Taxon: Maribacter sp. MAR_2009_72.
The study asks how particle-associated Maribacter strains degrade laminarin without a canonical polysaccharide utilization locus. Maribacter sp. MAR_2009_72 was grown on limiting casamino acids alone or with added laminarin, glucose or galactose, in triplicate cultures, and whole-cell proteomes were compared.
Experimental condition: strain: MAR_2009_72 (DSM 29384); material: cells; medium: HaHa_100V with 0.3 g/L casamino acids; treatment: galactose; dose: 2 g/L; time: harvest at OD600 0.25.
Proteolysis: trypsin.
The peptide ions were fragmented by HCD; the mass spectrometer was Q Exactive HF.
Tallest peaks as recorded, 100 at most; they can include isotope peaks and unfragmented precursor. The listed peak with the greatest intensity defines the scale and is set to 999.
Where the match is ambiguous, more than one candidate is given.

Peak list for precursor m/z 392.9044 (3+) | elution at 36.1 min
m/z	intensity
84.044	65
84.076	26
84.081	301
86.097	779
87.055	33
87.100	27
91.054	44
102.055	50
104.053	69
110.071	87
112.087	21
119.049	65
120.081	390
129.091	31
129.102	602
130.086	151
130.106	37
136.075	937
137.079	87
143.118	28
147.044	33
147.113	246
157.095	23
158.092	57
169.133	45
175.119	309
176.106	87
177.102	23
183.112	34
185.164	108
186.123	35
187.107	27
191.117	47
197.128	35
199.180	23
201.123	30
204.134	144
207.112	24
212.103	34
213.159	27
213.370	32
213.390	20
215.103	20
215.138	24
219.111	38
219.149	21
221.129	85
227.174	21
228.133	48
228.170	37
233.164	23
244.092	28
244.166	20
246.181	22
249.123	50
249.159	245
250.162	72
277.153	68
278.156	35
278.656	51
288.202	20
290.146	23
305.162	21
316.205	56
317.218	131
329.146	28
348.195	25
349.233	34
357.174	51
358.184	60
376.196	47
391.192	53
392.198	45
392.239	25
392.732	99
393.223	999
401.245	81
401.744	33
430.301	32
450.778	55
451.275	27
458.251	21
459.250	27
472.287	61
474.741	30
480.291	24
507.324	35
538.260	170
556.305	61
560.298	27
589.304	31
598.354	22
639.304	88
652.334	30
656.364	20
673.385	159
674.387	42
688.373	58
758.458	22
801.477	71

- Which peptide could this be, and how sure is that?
  YLVKNELLGK (very strong, 99%)

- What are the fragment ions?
  imm E-18 = 84.044, imm K-17 = 84.081, imm L/I = 86.097, imm N = 87.055, imm L/I isotope = 87.100, imm E = 102.055, y1-18 = 129.102, y1-17 = 130.086, y1-18 isotope = 130.106, imm Y = 136.075, imm Y isotope = 137.079, y1 = 147.113, int LV-28 = 185.164, y2-18 = 186.123, y2-17 = 187.107, int LL-28 = 199.180, y2 = 204.134, int LV = 213.159, int LL = 227.174, int VK = 228.170, int NE = 244.092, a2 = 249.159, a2 isotope = 250.162, b2 = 277.153, y3 = 317.218, int NEL = 357.174, y7^2 = 401.245, y7^2 isotope = 401.744, y4 = 430.301, y8^2 = 450.778, y8^2 isotope = 451.275, y9^2 = 507.324, y6-17 = 656.364, y6 = 673.385, y6 isotope = 674.387, y7 = 801.477

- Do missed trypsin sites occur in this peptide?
  1 left uncut: after K4.